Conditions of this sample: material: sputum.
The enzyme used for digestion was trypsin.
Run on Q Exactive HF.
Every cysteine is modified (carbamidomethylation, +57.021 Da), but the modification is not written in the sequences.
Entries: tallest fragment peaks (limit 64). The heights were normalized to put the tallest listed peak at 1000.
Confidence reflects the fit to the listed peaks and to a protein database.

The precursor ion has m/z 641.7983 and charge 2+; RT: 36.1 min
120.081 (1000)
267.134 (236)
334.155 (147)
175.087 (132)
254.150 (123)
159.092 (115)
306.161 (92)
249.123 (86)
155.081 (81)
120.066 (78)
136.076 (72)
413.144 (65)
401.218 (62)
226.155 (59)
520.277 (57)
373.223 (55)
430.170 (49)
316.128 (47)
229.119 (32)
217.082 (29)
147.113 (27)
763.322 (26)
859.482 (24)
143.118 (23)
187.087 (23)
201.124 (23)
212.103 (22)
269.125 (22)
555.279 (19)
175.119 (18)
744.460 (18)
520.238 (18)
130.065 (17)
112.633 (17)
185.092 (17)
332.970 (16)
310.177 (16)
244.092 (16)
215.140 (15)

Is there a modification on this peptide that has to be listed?
No reportable modification.

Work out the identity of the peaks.
120.07 (y1 +T); 267.13 (y2 +F); 520.28 (y5 +PGV); 334.16 (b2 +FW); 520.24 (b3 +W); 763.32 (b5 +EN); 249.12 (y2-H2O); 306.16 (a2); 155.08 (int(PG)); 212.10 (int(NP)); 244.09 (int(EN)); 254.15 (int(PGV)); 269.13 (int(NPG)); 316.13 (int(WE)); 401.22 (int(PGVF)); 430.17 (int(WEN)); 120.08 (F immonium); 159.09 (W immonium)

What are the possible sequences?
FWWENPGVFT
Confidence: 0.99

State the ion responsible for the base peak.
Identity of m/z 120.081: F immonium - the immonium ion of phenylalanine.